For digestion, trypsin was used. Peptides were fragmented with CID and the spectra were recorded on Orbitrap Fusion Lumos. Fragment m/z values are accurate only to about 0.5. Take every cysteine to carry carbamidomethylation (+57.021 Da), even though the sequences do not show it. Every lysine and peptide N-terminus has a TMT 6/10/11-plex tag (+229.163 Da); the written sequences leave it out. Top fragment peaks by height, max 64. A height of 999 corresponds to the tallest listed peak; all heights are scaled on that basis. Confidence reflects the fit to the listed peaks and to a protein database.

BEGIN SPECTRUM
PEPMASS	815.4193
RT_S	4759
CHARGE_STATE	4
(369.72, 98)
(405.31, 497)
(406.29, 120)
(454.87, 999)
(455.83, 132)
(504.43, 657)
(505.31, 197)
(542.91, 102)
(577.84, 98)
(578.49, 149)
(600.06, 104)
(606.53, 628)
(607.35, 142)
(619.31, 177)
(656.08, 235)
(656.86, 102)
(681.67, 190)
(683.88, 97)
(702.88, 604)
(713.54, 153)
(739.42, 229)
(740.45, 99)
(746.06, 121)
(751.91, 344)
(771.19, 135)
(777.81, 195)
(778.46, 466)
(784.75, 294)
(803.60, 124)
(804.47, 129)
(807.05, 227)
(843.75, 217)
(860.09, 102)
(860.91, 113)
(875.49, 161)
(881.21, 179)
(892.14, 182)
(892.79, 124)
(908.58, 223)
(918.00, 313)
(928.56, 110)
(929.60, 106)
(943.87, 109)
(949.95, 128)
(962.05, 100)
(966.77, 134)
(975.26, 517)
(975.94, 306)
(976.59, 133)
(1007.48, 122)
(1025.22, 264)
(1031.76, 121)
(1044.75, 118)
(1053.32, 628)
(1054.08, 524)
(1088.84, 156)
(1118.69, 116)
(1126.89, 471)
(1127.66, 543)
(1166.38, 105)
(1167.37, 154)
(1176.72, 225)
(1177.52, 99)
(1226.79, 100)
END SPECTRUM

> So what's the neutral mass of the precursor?
3257.648 Da, obtained as 4 × (m/z − 1.00728).

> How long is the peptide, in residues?
The peptide has 24 residues.

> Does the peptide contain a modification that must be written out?
None.

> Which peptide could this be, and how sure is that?
HQDQAVVFGVDDNQDYNRPVINEK, very strong

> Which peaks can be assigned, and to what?
y3 (619.31) | y6 (928.56) | y7++ (542.91) | y8++ (600.06) | y12++ (860.09) | y14++ (975.26) | y16++ (1053.32) | y17++ (1126.89) | b4++ (369.72) | b5++ (405.31) | b6 (908.58) | b6++ (454.87) | b7 (1007.48) | b7++ (504.43) | b8++ (577.84) | b9++ (606.53) | b10++ (656.08) | b11++ (713.54) | b12++ (771.19) | b14++ (892.14) | b18++ (1166.38)

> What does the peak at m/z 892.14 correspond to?
m/z 892.14 corresponds to b14++, i.e. the first 14 residues (HQDQAVVFGVDDNQ), charge 2+.

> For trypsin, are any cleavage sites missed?
No, none.